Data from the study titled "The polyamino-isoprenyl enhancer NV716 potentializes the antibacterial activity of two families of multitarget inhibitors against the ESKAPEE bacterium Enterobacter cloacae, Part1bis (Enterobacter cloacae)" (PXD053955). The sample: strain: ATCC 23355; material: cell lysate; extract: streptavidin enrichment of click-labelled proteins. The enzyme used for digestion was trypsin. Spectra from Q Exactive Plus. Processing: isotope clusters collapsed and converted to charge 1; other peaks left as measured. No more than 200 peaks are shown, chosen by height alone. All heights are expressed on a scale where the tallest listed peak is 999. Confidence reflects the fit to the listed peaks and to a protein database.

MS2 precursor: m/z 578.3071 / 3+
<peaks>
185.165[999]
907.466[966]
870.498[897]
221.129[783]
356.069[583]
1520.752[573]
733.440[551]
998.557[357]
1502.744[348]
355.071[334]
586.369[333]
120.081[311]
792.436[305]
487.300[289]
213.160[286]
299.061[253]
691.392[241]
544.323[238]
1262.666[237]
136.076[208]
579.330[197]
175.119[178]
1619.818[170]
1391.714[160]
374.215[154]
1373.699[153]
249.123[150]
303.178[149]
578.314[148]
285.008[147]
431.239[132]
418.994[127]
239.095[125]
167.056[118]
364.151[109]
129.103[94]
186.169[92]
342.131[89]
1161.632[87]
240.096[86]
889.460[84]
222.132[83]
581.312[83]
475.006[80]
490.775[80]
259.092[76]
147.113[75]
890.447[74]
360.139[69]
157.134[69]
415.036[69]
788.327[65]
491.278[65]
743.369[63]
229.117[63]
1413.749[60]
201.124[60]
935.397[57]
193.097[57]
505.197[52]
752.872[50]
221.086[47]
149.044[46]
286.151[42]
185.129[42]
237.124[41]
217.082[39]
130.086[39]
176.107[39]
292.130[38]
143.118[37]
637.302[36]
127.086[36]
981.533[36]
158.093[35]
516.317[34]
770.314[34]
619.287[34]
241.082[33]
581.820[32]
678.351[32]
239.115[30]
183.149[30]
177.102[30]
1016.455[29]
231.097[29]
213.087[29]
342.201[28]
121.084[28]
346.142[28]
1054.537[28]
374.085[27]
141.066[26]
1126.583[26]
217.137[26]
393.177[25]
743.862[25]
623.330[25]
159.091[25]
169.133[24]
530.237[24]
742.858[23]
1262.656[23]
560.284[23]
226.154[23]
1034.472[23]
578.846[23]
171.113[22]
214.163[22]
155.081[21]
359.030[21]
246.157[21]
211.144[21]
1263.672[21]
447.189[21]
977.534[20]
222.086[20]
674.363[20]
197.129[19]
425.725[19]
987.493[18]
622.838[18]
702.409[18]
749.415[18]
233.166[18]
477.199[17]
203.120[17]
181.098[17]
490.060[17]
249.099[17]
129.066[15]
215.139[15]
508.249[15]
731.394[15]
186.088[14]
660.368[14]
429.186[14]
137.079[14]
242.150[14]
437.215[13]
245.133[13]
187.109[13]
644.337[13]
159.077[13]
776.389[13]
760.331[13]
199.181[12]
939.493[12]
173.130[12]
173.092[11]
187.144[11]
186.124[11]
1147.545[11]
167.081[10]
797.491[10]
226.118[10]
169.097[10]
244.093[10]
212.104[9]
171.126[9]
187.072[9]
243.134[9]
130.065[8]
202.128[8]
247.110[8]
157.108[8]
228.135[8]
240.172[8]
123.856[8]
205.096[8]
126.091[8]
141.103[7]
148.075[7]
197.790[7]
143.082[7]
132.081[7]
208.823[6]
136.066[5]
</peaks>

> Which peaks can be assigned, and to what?
y1 175.119
y2 246.157
y3 303.178
y4 374.215
y5 487.300
y6 586.369
y7 733.440
y8 870.498
y9 998.557
y10^2 581.312
y11 1262.666
y12 1391.714
y13 1520.752
y14 1619.818
b2 213.160
b3 342.201
b9 1147.545
y1-18 157.108
y1-17 158.093
y3-17 286.151
y9-17 981.533
y11-18^2 622.838
y11-17^2 623.330
y12-18 1373.699
y13-18 1502.744
a2 185.165
internal AG 129.066
internal LA-28 157.134
internal LA 185.129
internal VE-28 201.124
internal ET-18 213.087
internal VE 229.117
internal ET 231.097
internal EE-18 241.082
internal LAG 242.150
internal EE 259.092
internal YQ 292.130
internal EET-18 342.131
internal EET 360.139
internal TYQ 393.177
internal YQH 429.186
internal TYQH 530.237
imm(F) 120.081
imm(Y) 136.076
imm(F) M+1 121.084
imm(Y) M+1 137.079
a2 M+1 186.169
internal VE-28 M+1 202.128
b2 M+1 214.163
y11 M+1 1263.672

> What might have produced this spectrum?
1) LVEETYQHFVLAGAR | 0.99

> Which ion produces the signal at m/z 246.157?
Ion y2 is the peak at m/z 246.157: the last 2 residues (AR), charge 1+.

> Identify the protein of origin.
Dipeptidyl carboxypeptidase (dcp, A0A7H8UHB5), residues 133 to 147.